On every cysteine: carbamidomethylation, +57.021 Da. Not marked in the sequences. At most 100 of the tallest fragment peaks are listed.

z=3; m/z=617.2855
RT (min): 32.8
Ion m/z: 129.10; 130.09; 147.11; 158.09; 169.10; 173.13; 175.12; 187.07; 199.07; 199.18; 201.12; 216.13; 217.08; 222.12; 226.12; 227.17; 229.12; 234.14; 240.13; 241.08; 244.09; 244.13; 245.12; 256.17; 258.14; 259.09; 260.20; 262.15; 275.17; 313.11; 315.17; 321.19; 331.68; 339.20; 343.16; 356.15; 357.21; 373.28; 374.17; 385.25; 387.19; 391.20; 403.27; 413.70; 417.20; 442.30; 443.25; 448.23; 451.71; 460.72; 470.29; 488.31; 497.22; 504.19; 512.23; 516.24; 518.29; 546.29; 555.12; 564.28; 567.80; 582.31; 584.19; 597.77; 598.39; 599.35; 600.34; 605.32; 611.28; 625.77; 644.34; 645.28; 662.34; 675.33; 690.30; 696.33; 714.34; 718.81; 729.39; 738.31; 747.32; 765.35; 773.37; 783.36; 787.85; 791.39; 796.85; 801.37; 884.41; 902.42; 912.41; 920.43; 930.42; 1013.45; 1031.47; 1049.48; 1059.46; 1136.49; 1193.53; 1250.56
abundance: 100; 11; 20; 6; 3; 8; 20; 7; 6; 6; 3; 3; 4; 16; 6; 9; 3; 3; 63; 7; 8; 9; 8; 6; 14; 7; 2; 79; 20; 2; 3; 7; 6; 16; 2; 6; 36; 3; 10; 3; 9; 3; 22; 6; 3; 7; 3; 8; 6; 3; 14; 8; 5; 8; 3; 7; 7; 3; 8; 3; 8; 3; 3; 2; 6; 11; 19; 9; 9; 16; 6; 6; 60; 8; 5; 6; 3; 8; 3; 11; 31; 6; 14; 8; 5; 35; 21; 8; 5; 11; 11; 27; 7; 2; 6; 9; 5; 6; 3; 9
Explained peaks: 147.11 y1 +K; 275.17 y3 +GA; 403.27 y4 +K; 518.29 y5 +D; 605.32 y6 +S; 662.34 y7 +G; 331.68 y7(2+); 791.39 y8 +E; 920.43 y9 +E; 460.72 y9(2+); 1049.48 y10 +E; 1136.49 y11 +S; 1193.53 y12 +G; 1250.56 y13 +G; 625.77 y13(2+); 690.30 y14(2+) +E; 718.81 y15(2+) +G; 747.32 y16(2+) +G; 796.85 y17(2+) +V; 258.14 b2 +EK; 357.21 b3 +V; 714.34 b8; 801.37 b9 +S; 930.42 b10 +E; 1059.46 b11 +E; 129.10 y1-H2O; 130.09 y1-NH3; 201.12 y2-NH3; 385.25 y4-H2O; 644.34 y7-H2O; 773.37 y8-H2O; 387.19 y8-H2O(2+); 902.42 y9-H2O; 451.71 y9-H2O(2+); 1031.47 y10-H2O; 516.24 y10-H2O(2+); 738.31 y16-H2O(2+); 787.85 y17-H2O(2+); 240.13 b2-H2O; 339.20 b3-H2O; 696.33 b8-H2O; 783.36 b9-H2O; 912.41 b10-H2O; 611.28 precursor-H2O(3+); 187.07 GE internal; 199.07 SE-H2O internal; 216.13 DK-CO internal; 217.08 SE internal; 241.08 EE-H2O internal; 244.09 GGE internal; 244.13 DK internal; 259.09 EE internal; 343.16 VGGE internal
Leading candidate: EKVGGEGGSEEEGSDKGAK (0.99)
Modified residues: none; Elemental formula: C73H120N22O34; Mass error: +0.5 ppm; Bonds covered: 16 of 18; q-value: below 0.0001; Measured neutral mass: 1848.835 Da; Order not fixed by the main ion series: E1-K2, G17-A18

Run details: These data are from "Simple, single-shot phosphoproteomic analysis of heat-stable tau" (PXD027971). Species in the dataset: Macaca mulatta and Rattus norvegicus. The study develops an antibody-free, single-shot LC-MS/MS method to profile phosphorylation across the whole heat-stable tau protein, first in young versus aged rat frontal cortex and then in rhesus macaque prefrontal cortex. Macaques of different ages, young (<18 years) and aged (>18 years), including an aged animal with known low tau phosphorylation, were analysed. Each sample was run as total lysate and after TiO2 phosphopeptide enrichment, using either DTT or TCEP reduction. The sample: material: dorsolateral prefrontal cortex; time: 28.6 years of age; age group: aged; extract: heat-stable fraction, total lysate (unenriched). The protease used was trypsin. The measurements were made on Q Exactive.